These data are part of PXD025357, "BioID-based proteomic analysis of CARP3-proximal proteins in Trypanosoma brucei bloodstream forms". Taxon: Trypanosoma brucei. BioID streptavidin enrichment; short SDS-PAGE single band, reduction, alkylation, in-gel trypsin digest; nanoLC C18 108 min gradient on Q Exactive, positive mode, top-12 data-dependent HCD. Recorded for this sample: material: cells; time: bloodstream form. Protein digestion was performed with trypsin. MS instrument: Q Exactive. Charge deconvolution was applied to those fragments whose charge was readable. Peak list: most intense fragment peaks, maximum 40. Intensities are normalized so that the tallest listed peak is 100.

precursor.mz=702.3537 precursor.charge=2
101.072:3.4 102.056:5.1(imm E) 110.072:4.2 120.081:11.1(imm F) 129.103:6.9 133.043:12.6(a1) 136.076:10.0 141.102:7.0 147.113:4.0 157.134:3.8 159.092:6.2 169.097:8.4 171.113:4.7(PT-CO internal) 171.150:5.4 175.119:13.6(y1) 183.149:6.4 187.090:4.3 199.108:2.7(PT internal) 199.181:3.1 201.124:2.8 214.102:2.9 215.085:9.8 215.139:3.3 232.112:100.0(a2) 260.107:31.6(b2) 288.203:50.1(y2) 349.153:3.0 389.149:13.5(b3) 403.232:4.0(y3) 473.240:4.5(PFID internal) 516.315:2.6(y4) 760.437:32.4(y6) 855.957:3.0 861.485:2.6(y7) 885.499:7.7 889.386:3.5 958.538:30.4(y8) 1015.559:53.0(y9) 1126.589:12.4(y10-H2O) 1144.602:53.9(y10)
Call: C(+57.02)VEGPTPFIDIR, 99%
Modifications: carbamidomethylation on C1 | Elemental formula: C62H98N16O19S | Precursor mass error: +1.0 ppm | Explained intensity: 80% | From protein: Calpain, putative cysteine peptidase, Clan CA, family C2, putative (TB927.1.2120, Q4GZ09) | Position in protein: 215-226 | Measured neutral mass: 1402.693 Da | Residues whose order the peaks leave open: C1-V2, P7-F8